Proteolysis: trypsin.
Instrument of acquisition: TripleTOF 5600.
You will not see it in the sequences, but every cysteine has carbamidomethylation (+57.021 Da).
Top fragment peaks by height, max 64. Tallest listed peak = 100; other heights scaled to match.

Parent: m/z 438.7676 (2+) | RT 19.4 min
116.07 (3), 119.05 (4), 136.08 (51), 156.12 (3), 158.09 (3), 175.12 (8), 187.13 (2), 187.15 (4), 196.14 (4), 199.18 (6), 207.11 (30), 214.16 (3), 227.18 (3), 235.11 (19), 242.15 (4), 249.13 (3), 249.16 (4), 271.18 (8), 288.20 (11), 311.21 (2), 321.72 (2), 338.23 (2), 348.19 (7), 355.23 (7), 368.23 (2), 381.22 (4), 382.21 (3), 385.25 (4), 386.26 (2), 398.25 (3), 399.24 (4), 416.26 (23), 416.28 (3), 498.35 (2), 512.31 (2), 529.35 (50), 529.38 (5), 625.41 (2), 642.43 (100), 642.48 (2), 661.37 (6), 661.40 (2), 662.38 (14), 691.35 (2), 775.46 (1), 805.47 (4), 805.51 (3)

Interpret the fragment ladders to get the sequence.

A neutral mass of 875.521 Da follows from the precursor at m/z 438.7676 with charge 2+.

y ladder, read from the C-terminal end, beginning with water plus a proton (19.018):
y1 175.12: +156.10 = R
y2 288.20: +113.08 = L/I
y3 416.26: +128.06 = Q
y4 529.35: +113.09 = L/I
y5 642.43: +113.08 = L/I
Intact peptide (MH+) less the final y ion: 234.10 = a gap that could be A + Y, or F + S, or H + P

b series, N-terminal end first, starting from the mass of a proton (1.007):
b2 235.11: +234.10 = a gap that could be A + Y, or F + S, or H + P
b3 348.19: +113.08 = L/I

Putting the steps together: <gap 234.10>LLQLR. This is not a full sequence. L = Leu or Ile.

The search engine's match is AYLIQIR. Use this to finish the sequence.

The gap of 234.10 is AY, calculated 234.100.
The whole peptide comes to 875.523 Da, against 875.521 measured.

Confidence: 99%
Annotated peaks:
* 642.43 = y5
* 136.08 = Imm-Y
* 529.35 = y4
* 207.11 = a2
* 416.26 = y3
* 235.11 = b2
* 288.20 = y2
* 175.12 = y1
* 271.18 = y2-NH3
* 355.23 = internal LIQ
* 348.19 = b3
* 242.15 = internal IQ
* 399.24 = y3-NH3
* 158.09 = y1-NH3
* 625.41 = y5-NH3
* 321.72 = y5 2+
* 512.31 = y4-NH3